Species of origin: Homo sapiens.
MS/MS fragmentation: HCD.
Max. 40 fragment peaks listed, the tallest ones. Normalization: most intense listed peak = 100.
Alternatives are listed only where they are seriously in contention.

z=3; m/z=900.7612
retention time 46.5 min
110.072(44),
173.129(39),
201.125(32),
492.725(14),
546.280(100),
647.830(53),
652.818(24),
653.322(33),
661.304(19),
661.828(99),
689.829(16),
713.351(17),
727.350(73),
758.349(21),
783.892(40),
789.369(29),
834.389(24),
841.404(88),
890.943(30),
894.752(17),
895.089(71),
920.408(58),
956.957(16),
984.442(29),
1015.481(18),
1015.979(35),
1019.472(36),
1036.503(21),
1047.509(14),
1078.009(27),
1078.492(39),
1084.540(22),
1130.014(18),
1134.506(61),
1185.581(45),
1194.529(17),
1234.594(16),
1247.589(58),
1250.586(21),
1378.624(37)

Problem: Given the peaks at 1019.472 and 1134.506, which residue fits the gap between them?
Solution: The gap amounts to 115.034; the matching residue is aspartate (D) at residue mass 115.027.

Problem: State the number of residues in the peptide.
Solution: Its length is 22 residues.

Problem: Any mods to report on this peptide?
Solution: Negative.

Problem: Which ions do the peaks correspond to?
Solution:
y4	546.280
y5	661.304
y6	789.369
y7	920.408
y8	1019.472
y9	1134.506
y10	1247.589
y11	1378.624
y12++	758.349
y20++	1250.586
b2	201.125
b9	1084.540
b10	1185.581
b11++	661.828
b12++	727.350
b13++	783.892
b14++	841.404
b15++	890.943
b18++	1078.009
b11-H2O++	652.818
b11-NH3++	653.322
a2	173.129
precursor-H2O+++	894.752
precursor-NH3+++	895.089
Imm-H	110.072

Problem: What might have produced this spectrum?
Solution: SLLENDRQQTHMLDVMQDHFSR
Reliability: 99%

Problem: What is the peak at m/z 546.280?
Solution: That's y4 at m/z 546.280, in other words the last 4 residues (HFSR), charge 1+.